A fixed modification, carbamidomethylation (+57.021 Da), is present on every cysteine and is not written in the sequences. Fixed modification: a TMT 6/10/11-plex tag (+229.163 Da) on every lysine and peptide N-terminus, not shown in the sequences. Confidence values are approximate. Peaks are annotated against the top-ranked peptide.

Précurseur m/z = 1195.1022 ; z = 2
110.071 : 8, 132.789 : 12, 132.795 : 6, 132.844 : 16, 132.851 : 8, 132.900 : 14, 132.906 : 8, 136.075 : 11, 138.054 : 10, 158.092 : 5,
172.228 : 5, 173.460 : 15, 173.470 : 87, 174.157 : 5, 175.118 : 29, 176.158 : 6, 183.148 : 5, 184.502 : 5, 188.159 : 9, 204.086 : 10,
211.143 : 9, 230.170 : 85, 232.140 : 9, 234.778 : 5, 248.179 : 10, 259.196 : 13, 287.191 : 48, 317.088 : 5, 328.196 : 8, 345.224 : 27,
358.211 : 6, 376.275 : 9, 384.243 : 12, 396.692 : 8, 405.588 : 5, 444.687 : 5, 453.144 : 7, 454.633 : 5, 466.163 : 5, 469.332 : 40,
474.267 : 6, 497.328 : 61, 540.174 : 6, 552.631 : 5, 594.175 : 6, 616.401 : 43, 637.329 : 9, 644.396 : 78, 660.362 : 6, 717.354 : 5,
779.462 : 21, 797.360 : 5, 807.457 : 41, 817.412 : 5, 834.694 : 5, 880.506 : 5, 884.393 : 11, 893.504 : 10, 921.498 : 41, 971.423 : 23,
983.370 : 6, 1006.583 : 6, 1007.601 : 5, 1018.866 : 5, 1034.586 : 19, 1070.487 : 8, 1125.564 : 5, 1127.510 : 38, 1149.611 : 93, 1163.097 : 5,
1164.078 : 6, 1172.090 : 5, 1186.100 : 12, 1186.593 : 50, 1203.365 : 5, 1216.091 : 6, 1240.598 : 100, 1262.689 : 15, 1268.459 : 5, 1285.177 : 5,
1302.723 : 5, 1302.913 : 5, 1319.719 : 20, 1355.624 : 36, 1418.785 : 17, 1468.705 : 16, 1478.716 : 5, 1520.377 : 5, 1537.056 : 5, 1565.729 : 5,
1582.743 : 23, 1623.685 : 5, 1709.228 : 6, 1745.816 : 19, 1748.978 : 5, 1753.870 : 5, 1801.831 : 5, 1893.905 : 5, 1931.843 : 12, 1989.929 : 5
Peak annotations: y1 at 175.118, y2 at 232.140, y3 at 345.224, y4 at 474.267, y5 at 637.329, y6 at 797.360, y7 at 884.393, y8 at 971.423, y9 at 1070.487, y10 at 1127.510, y11 at 1240.598, y12 at 1355.624, y13 at 1468.705, y14 at 1582.743, y15 at 1745.816, b1 at 287.191, b2 at 384.243, b3 at 497.328, b4 at 644.396, b5 at 807.457, b6 at 921.498, b7 at 1034.586, b8 at 1149.611, b9 at 1262.689, b10 at 1319.719, b11 at 1418.785, y1-NH3 at 158.092, y3-NH3 at 328.196, y14-NH3 at 1565.729, a1 at 259.196, a3 at 469.332, a4 at 616.401, a5 at 779.462, a6 at 893.504, precursor-H2O^2+ at 1186.100, precursor-NH3^2+ at 1186.593, int(PL-CO) at 183.148, int(PL) at 211.143, int(PLF) at 358.211, int(CYE) at 453.144, int(SCYE) at 540.174, imm. Y at 136.075, intact tag at 230.170
Ranked matches:
1. GPLFYNLDLGVSSCYELGR 0.99
Modifications: only the fixed ones
Monoisotopic mass: 2388.1987 Da
Intensity explained: 72%
Source protein: Neutral ceramidase (CTHT_0041230, G0SA72)
Location: 351-369
Organism: Chaetomium thermophilum
Residues whose order the peaks leave open: none

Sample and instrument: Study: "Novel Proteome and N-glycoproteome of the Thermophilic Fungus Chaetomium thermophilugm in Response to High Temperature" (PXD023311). Sample species: Thermochaetoides thermophila. Sample details: strain: CGMCC 3.17990; material: mycelium; medium: CCM medium; time: 3 days growth; temperature: 30, 50 and 55 °C mixed in one TMT set; fraction: 15. Proteolysis was carried out with trypsin. The mass spectrometer used was Q Exactive Plus, with HCD as the fragmentation method.